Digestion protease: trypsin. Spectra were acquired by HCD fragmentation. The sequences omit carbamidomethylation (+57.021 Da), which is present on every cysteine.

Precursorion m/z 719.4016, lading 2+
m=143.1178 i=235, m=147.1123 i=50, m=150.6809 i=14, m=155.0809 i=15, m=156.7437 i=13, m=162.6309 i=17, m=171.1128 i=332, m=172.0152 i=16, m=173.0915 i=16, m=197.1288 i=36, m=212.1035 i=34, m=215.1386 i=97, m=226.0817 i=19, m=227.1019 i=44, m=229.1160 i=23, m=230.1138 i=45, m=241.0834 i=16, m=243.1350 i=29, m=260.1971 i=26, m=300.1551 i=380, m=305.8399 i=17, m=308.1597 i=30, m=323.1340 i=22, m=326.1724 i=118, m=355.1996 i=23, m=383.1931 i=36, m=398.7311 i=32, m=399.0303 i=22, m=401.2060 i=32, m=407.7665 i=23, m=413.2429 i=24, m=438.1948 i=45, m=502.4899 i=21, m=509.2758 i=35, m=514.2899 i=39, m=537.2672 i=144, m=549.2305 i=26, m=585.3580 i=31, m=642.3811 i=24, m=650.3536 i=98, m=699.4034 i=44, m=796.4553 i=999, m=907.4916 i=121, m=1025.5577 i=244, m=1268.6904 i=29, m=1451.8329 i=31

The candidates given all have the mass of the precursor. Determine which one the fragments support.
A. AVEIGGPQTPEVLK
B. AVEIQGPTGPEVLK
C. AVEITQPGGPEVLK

C, that is, AVEITQPGGPEVLK. Number of matched b and y ions: 7 for A, 8 for B and 12 for C.

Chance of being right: 99%
Interpreted peaks: 147.1123 is y1+; 260.1971 is y2+; 585.3580 is y5+; 642.3811 is y6+; 699.4034 is y7+; 796.4553 is y8+; 398.7311 is y8++; 1025.5577 is y10+; 171.1128 is b2+; 300.1551 is b3+; 413.2429 is b4+; 514.2899 is b5+; 907.4916 is y9-NH3+; 143.1178 is a2+; 155.0809 is PG internal; 197.1288 is IT-H2O internal; 212.1035 is PGG internal; 215.1386 is IT internal; 227.1019 is PE internal; 229.1160 is VE internal; 230.1138 is TQ internal; 243.1350 is EI internal; 308.1597 is PEV-H2O internal; 326.1724 is PEV internal; 383.1931 is GPEV internal; 438.1948 is PGGPE internal; 537.2672 is PGGPEV internal